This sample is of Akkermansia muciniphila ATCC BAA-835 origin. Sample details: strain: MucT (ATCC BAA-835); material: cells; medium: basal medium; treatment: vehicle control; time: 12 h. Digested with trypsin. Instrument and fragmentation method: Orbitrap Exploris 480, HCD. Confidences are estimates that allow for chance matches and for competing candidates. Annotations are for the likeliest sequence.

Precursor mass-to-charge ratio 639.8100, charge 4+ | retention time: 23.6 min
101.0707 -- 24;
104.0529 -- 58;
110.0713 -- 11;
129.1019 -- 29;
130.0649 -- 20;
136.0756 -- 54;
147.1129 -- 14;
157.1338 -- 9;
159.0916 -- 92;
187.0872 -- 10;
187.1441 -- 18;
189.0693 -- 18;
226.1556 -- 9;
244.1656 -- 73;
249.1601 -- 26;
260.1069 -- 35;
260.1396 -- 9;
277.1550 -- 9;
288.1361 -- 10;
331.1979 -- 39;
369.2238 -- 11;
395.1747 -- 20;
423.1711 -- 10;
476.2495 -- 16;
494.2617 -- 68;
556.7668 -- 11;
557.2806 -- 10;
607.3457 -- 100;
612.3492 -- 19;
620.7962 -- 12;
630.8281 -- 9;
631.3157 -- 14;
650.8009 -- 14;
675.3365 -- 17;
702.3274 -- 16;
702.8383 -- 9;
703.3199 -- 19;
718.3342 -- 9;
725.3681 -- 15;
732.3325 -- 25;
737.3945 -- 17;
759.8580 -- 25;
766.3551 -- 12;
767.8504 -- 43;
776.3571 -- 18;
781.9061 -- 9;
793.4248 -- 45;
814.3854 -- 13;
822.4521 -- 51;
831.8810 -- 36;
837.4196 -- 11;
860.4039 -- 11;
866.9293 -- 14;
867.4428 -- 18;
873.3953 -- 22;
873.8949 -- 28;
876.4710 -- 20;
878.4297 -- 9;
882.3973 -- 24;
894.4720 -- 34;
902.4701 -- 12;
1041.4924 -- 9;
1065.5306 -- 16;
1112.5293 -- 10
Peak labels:
mz,ion
147.1129,y1 +K
244.1656,y2 +P
331.1979,y3 +S
494.2617,y4 +Y
607.3457,y5 +I
793.4248,y6 +W
894.4720,y7 +T
189.0693,b2 +MG
260.1069,b3 +A
423.1711,b4 +Y
650.8009,b11++
732.3325,b12++ +Y
767.8504,b13++ +A
831.8810,b14++ +Q
882.3973,b15++ +T
129.1019,y1-H2O
226.1556,y2-H2O
476.2495,y4-H2O
873.3953,b15-H2O++
873.8949,b15-NH3++
395.1747,a4
249.1601,int. IY-CO
260.1396,int. TW-CO
277.1550,int. IY
288.1361,int. TW
101.0707,immonium Q
104.0529,immonium M
110.0713,immonium H
136.0756,immonium Y
159.0916,immonium W
Possible sequences:
1. MGAYPHKNHTYYAQTWIYSPK: almost certain, 99%
Modified residues: none
Elemental formula: C120H166N30O31S
Calculated mass: 2555.2056 Da
Mass error: +2.1 ppm
Cleavages seen: 13 of 20
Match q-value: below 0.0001
Protein: beta-N-acetylhexosaminidase (Amuc_1815, B2UN22)
Species: Akkermansia muciniphila